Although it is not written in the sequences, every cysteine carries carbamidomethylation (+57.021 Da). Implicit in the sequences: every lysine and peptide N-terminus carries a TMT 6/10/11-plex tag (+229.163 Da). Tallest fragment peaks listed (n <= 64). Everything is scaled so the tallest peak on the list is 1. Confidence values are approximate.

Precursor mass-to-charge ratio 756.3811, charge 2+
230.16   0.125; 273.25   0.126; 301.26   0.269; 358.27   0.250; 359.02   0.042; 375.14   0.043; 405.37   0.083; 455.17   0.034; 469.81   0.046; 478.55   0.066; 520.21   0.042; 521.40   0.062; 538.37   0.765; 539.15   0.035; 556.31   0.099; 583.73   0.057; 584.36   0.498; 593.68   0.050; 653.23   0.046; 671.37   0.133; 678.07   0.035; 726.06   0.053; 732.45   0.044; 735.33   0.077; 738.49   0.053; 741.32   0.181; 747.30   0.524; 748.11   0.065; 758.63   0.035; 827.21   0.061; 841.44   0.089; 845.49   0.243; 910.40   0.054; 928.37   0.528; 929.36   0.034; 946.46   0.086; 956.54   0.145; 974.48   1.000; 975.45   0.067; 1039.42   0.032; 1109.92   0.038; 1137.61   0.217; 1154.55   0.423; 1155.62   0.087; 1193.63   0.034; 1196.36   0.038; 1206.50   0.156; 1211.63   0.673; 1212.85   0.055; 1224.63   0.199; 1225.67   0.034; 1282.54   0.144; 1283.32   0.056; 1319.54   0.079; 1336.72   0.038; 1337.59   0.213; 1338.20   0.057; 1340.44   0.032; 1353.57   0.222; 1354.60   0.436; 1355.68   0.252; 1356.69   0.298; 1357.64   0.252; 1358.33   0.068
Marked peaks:
y3 +SIR 375.14
y4 +Y 538.37
y7 +SSE 841.44
y8 +S 928.37
y10 +PE 1154.55
y11 +G 1211.63
b1 +A 301.26
b2 +G 358.27
b3 +P 455.17
b4 +E 584.36
b5 +S 671.37
b7 +SS 845.49
b8 +E 974.48
b9 +Y 1137.61
b10 +S 1224.63
b11 +I 1337.59
y4-NH3 521.40
y8-H2O 910.40
y9-H2O 1039.42
y11-H2O 1193.63
b8-H2O 956.54
b10-H2O 1206.50
a1 273.25
a4 556.31
p-H2O++ 747.30
y8 isotope 929.36
b8 isotope 975.45
y10 isotope 1155.62
b10 isotope 1225.67
Call: AGPESSSEYSIR
Certainty: almost certain, 99%
Mods: only the fixed ones | Calculated mass: 1510.7466 Da | Cleavages seen: 10 of 11 | Observed mass: 1510.748 Da

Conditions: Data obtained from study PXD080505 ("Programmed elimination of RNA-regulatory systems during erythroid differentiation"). The study's record names Homo sapiens and Mus musculus. Experimental condition: material: sorted blood reticulocytes; method: TMT multiplexed, SPS-MS3 with FAIMS; fraction: BPRP fraction 06. Digestion protease: trypsin. Fragmentation type: CID. The fragment scans are low resolution (about ±0.5 m/z).